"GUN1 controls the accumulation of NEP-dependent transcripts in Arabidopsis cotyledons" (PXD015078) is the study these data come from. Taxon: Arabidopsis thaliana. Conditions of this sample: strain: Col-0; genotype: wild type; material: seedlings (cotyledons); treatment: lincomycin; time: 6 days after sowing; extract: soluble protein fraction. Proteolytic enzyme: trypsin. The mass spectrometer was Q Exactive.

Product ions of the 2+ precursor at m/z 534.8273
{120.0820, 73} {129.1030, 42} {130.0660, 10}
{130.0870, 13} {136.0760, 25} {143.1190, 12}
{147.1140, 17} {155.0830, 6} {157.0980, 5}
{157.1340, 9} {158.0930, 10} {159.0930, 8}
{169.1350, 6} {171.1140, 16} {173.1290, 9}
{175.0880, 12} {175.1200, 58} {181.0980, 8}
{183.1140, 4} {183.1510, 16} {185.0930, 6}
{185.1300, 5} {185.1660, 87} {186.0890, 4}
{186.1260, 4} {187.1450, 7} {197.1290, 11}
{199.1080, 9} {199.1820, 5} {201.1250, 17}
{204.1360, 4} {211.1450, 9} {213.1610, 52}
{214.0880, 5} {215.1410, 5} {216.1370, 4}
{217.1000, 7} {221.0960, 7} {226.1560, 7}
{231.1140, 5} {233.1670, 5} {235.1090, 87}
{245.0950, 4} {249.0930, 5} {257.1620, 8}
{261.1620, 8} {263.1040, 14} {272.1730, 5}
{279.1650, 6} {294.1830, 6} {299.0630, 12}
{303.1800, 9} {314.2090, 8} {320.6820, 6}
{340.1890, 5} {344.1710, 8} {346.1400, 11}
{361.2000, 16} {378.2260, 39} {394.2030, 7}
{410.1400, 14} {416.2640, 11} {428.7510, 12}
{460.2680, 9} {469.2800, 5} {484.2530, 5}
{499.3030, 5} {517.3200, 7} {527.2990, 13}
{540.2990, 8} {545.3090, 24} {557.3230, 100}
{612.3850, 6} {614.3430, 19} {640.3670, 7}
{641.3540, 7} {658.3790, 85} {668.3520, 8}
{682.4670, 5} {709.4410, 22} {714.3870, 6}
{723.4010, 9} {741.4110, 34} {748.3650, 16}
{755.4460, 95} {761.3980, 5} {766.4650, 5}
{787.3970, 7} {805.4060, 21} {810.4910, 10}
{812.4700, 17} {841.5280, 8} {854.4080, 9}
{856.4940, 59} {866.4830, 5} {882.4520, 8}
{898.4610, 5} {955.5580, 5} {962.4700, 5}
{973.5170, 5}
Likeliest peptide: LVTPLT[Formyl]LQR, probable, 90%
Molecular formula: C48H85N13O14
Theoretical neutral mass: 1067.6339 Da
Bonds covered: 7 of 8
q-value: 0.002
Observed mass: 1067.640 Da
Annotation:
175.12	y1 +R
303.18	y2 +Q
416.26	y3 +L
545.31	y4 +T[Formyl]
755.45	y6 +PL
378.23	y6^2
856.49	y7 +T
428.75	y7^2
955.56	y8 +V
213.16	b2 +LV
314.21	b3 +T
158.09	y1-NH3
527.30	y4-H2O
469.28	y8-H2O^2
185.17	a2
340.19	internal PLT[Formyl]